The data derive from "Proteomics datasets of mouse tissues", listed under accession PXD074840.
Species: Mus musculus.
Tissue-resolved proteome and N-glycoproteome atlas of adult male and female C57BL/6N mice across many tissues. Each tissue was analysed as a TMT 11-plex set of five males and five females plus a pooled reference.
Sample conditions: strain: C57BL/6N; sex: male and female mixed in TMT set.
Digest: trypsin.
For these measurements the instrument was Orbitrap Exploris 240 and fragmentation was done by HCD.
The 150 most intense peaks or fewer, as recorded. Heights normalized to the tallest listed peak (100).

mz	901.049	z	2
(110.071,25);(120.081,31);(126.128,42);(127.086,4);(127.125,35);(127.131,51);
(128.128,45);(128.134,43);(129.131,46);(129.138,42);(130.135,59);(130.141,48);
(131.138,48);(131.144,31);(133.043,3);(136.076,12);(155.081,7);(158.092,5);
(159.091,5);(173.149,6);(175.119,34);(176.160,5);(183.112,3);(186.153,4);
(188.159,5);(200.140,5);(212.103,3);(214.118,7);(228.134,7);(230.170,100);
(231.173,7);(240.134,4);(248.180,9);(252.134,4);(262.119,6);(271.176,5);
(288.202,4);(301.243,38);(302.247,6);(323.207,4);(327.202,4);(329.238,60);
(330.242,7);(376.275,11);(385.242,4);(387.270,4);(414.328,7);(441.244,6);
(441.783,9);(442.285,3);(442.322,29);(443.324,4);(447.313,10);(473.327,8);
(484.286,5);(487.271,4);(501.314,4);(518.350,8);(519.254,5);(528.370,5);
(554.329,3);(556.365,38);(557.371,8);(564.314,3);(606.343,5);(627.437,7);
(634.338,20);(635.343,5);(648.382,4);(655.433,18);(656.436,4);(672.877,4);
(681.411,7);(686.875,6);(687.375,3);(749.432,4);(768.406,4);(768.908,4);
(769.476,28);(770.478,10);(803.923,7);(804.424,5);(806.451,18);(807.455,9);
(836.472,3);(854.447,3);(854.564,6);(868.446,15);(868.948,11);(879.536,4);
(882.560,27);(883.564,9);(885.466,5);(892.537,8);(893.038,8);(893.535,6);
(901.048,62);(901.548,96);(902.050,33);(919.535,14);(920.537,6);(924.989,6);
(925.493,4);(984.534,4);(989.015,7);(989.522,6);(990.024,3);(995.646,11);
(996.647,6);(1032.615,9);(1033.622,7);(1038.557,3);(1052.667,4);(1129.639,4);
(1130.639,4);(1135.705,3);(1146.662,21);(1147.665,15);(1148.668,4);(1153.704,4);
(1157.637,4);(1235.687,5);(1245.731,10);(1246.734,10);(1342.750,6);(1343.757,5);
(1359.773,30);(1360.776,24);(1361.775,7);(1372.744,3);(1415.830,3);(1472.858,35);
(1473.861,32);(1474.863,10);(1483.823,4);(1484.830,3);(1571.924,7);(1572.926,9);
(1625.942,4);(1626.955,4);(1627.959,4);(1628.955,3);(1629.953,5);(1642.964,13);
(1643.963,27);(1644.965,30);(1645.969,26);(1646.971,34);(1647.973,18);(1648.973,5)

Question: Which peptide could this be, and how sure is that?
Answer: [+229.1629]-VINVNLIGTFNVIR
How sure: very strong, 99%

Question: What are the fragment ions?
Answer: 175.119 [y1 +R], 288.202 [y2 +I], 387.270 [y3 +V], 501.314 [y4 +N], 648.382 [y5 +F], 749.432 [y6 +T], 806.451 [y7 +G], 919.535 [y8 +I], 1032.615 [y9 +L], 1146.662 [y10 +N], 1245.731 [y11 +V], 1359.773 [y12 +N], 1472.858 [y13 +I], 329.238 [b1 +[+229.1629]-V], 442.322 [b2 +I], 556.365 [b3 +N], 655.433 [b4 +V], 769.476 [b5 +N], 882.560 [b6 +L], 995.646 [b7 +I], 1052.667 [b8 +G], 1153.704 [b9 +T], 158.092 [y1-NH3], 271.176 [y2-NH3], 484.286 [y4-NH3], 1129.639 [y10-NH3], 1342.750 [y12-NH3], 1135.705 [b9-H2O], 301.243 [a1], 414.328 [a2], 528.370 [a3], 627.437 [a4], 854.564 [a6], 892.537 [prec-NH3(2+)], 901.048 [prec(2+)], 200.140 [IN-CO internal], 214.118 [NV internal], 228.134 [IN internal], 262.119 [FN internal], 327.202 [INV internal], 385.242 [LIGT internal], 441.244 [INVN internal], 120.081 [immonium F], 230.170 [tag ion], 126.128 [tag reporter], 127.125 [tag reporter], 127.131 [tag reporter], 128.128 [tag reporter], 128.134 [tag reporter], 129.131 [tag reporter], 129.138 [tag reporter], 130.135 [tag reporter], 130.141 [tag reporter], 131.138 [tag reporter], 131.144 [tag reporter], 231.173 [tag ion 13C], 302.247 [a1 13C], 330.242 [b1 13C], 443.324 [b2 13C], 557.371 [b3 13C], 656.436 [b4 13C], 770.478 [b5 13C], 807.455 [y7 13C], 883.564 [b6 13C], 893.038 [prec-NH3(2+) 13C], 893.535 [prec-NH3(2+) 13C2], 901.548 [prec(2+) 13C], 902.050 [prec(2+) 13C2], 920.537 [y8 13C], 996.647 [b7 13C], 1033.622 [y9 13C], 1130.639 [y10-NH3 13C], 1147.665 [y10 13C], 1148.668 [y10 13C2], 1246.734 [y11 13C], 1343.757 [y12-NH3 13C], 1360.776 [y12 13C], 1361.775 [y12 13C2], 1473.861 [y13 13C], 1474.863 [y13 13C2]

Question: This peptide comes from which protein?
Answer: 3-hydroxyacyl-CoA dehydrogenase type-2 (Hsd17b10, O08756), residues 117 to 130.

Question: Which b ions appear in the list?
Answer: b1, b2, b3, b4, b5, b6, b7, b8 and b9.

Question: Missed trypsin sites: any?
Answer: No site was missed.

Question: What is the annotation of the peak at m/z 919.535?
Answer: The peak at m/z 919.535 is assigned to y8, which represents the last 8 residues (IGTFNVIR), charge 1+.